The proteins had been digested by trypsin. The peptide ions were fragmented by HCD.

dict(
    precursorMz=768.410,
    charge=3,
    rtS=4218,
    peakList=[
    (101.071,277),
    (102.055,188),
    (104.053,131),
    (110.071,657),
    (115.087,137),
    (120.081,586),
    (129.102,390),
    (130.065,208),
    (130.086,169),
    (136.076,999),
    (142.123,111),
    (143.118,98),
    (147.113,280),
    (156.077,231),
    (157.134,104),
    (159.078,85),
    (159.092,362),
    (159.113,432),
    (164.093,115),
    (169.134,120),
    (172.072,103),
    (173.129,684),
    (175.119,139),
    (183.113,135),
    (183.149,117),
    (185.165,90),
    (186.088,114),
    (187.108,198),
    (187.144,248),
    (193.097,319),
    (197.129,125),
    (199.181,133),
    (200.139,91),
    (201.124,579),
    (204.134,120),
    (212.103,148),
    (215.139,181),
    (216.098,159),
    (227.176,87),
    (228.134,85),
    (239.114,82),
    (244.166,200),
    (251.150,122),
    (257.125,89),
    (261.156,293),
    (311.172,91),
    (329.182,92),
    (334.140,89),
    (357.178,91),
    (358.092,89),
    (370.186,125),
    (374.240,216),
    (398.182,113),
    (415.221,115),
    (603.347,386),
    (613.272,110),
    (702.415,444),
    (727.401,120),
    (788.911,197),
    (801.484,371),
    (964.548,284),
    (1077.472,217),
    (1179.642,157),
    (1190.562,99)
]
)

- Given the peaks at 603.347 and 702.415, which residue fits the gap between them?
  Observed difference: 99.068. Matching residue: valine (V). Residue mass: 99.068.

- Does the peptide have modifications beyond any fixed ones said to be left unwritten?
  No.

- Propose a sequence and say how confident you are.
  TVVDLGAAPGGWSQYVVTQIGGK - 99%

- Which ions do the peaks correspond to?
  imm. Q 101.071
y1-18 129.102
y1-17 130.086
imm. Y 136.076
y1 147.113
imm. W 159.092
a2 173.129
b2-18 183.113
y2-17 187.108
b2 201.124
y2 204.134
int. PGG 212.103
int. SQ 216.098
int. IGG 228.134
y3 261.156
int. VTQ-18 311.172
int. VTQ 329.182
int. DLGA 357.178
y4 374.240
int. PGGW 398.182
b4 415.221
y6 603.347
int. PGGWSQ 613.272
y7 702.415
b8 727.401
y15^2+ 788.911
y8 801.484
y9 964.548
y11 1179.642

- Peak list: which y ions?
  y1, y2, y3, y4, y6, y7, y8, y9, y11 and y15.